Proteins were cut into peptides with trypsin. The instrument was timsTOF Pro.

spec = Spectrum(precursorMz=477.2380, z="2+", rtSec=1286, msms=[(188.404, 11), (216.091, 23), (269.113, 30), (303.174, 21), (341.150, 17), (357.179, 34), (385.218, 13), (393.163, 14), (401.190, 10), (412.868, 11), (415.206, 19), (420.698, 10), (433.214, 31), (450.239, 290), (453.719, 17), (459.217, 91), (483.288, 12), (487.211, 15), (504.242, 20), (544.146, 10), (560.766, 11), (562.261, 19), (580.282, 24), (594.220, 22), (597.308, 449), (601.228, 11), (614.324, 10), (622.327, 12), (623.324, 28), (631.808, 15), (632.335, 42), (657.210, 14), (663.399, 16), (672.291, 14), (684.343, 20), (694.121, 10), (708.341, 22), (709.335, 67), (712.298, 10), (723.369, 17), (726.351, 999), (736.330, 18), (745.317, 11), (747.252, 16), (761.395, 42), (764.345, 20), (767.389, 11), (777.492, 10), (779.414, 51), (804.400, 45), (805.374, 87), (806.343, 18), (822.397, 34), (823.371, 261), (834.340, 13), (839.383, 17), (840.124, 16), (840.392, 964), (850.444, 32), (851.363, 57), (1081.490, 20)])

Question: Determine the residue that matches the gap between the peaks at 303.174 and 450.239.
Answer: They sit 147.065 apart, and that matches phenylalanine (F) (residue mass 147.068).

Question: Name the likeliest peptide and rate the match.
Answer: {"LNEFFQR": "99%"}

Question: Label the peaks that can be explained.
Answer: y5 at 726.351, y6 at 840.392, y4 at 597.308, y3 at 450.239, y6-17 at 823.371, y5-17 at 709.335, b3 at 357.179, y3-17 at 433.214, y4-17 at 580.282, y5-18 at 708.341, y2 at 303.174, b4 at 504.242, b4-17 at 487.211, y6^2 at 420.698

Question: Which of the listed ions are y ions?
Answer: y2, y3, y4, y5 and y6.

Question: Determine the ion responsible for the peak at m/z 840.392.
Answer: Identity of m/z 840.392: y6 - the last 6 residues (NEFFQR), charge 1+.

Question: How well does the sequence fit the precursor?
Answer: Error in ppm: -15.9 (calculated m/z 477.2456).

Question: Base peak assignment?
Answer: The signal at m/z 726.351 is annotated y5: the last 5 residues (EFFQR), charge 1+.